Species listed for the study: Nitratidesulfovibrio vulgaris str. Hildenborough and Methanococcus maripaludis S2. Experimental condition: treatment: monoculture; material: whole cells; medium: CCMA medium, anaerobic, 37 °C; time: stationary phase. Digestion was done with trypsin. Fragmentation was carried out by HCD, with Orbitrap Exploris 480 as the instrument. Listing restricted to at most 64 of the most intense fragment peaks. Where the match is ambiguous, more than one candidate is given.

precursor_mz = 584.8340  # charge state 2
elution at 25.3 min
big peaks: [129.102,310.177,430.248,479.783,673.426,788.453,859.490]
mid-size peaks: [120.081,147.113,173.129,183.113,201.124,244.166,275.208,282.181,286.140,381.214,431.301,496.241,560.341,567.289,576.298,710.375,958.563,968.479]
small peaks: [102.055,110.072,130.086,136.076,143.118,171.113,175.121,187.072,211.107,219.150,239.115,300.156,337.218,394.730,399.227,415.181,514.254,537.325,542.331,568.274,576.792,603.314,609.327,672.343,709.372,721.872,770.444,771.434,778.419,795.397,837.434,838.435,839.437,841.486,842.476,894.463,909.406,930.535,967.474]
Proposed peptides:
#1 (-17.03)-QVVADLEGVKK, 99%
Error: +3.0 ppm | Intensity explained: 74% | Bonds covered: 9 of 10 | Protein's organism: Methanococcus maripaludis | Neutral mass: 1167.653 Da | Order not shown by the fragments: Q1-V2
Interpreted peaks: 102.055 -> imm. E; 129.102 -> y(1)-H2O; 130.086 -> y(1)-NH3; 143.118 -> int(VA-CO); 147.113 -> y(1); 171.113 -> int(VA); 183.113 -> a(2); 187.072 -> int(AD); 211.107 -> b(2); 275.208 -> y(2); 282.181 -> a(3); 286.140 -> int(VAD); 300.156 -> int(ADL); 310.177 -> b(3); 337.218 -> y(6)(2+); 381.214 -> b(4); 394.730 -> y(7)(2+); 399.227 -> int(VADL); 415.181 -> int(DLEG); 430.248 -> y(8)(2+); 431.301 -> y(4); 479.783 -> y(9)(2+); 496.241 -> b(5); 542.331 -> y(5)-H2O; 560.341 -> y(5); 609.327 -> b(6); 673.426 -> y(6); 770.444 -> y(7)-H2O; 788.453 -> y(7); 795.397 -> b(8); 841.486 -> y(8)-H2O; 859.490 -> y(8); 894.463 -> b(9); 958.563 -> y(9)